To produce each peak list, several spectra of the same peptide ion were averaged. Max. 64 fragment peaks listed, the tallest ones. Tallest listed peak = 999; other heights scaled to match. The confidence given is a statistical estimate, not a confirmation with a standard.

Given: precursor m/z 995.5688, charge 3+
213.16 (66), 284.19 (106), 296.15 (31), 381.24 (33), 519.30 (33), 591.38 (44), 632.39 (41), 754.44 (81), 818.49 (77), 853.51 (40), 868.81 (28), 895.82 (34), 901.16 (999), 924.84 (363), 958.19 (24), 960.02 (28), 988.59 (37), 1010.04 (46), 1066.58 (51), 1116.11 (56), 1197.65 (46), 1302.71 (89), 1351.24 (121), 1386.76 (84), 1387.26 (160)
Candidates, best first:
1) LVAPPLYVLTTQTLDKDQGISVLTTAVK (0.90)
Modifications: none | Share of listed intensity explained: 95% | Bonds covered: 11 of 27
Fragment matches:
mz,ion
213.16,b2
284.19,b3
381.24,b4
519.30,y5
591.38,b6
632.39,y6
754.44,b7
818.49,y8
853.51,b8
901.16,y25+++
924.84,y26+++
988.59,y10
1010.04,y19++
1066.58,y20++
1116.11,y21++
1197.65,y22++
1302.71,y24++
1351.24,y25++
1386.76,y26++
1387.26,y26++ 13C

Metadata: The sample is from Zea mays. Fragmented by CID.